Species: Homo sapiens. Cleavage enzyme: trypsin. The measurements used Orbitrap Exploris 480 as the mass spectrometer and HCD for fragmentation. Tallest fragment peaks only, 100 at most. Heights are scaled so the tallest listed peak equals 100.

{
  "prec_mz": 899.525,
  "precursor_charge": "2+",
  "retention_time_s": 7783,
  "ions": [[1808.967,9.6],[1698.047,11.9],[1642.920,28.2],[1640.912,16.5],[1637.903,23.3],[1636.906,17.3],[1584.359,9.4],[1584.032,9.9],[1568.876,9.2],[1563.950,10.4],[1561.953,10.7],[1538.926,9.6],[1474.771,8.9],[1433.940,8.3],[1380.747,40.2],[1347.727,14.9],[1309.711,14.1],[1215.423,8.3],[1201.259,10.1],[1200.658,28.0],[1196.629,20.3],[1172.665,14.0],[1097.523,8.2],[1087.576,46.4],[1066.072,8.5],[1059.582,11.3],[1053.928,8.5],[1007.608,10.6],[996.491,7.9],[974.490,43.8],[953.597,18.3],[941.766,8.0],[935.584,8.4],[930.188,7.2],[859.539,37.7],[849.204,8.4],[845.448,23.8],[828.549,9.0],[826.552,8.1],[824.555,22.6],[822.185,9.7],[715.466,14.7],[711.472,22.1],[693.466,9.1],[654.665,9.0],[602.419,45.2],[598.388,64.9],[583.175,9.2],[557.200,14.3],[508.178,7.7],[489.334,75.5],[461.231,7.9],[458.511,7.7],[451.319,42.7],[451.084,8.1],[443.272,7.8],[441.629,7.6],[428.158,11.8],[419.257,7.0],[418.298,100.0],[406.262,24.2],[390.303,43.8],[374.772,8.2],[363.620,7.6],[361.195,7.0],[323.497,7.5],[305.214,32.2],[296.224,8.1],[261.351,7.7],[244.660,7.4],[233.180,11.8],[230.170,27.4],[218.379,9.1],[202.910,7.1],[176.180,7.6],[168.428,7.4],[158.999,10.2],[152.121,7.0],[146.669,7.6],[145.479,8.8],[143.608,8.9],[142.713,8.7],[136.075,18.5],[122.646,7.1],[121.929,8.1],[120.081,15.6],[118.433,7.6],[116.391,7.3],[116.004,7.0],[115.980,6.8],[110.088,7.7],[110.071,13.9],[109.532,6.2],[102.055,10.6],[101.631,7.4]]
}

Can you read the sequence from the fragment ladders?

Precursor m/z 899.525, charge 2+, neutral mass 1797.035 Da.

For the y series, read from the C-terminus and start from water plus a proton (19.018):
y1 451.319: +432.301 = K(+304.21)
y2 598.388: +147.069 = F
y3 711.472: +113.084 = L/I
y4 824.555: +113.083 = L/I
y5 953.597: +129.042 = E
y6 1196.629: +243.032 = Y(+79.97)
y7 1309.711: +113.082 = L/I
y8 1380.747: +71.036 = A
Spacing between the final y ion and MH+: 417.30 = L/I with the terminal +304.21

b series, N-terminal end first, starting from the mass of a proton (1.007):
b1 418.298: +417.291 = L/I with the terminal +304.21
b2 489.334: +71.036 = A
b3 602.419: +113.085 = L/I
b4 845.448: +243.029 = Y(+79.97)
b5 974.490: +129.042 = E
b6 1087.576: +113.086 = L/I
b7 1200.658: +113.082 = L/I
b8 1347.727: +147.069 = F
From the final b ion to the whole peptide (MH+ minus water): 432.31 = K(+304.21)

The matching peptide is [TMTpro]-IAIY[Phospho]ELLFK[TMTpro]; 1797.034 Da is its calculated mass. The masses do not tell L from I, so that choice is not read from the ladders.

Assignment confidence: very high
Peak labels:
- imm E, 102.055
- imm F, 120.081
- imm Y, 136.075
- intact tag, 305.214
- a1, 390.303
- b1, 418.298
- internal AIY[Phospho], 428.158
- y1, 451.319
- b2, 489.334
- internal AIY[Phospho]E, 557.200
- y2, 598.388
- b3, 602.419
- y3, 711.472
- y4, 824.555
- b4, 845.448
- y5-H2O, 935.584
- y5, 953.597
- b5, 974.490
- a6, 1059.582
- b6, 1087.576
- a7, 1172.665
- y6, 1196.629
- b7, 1200.658
- y7, 1309.711
- b8, 1347.727
- y8, 1380.747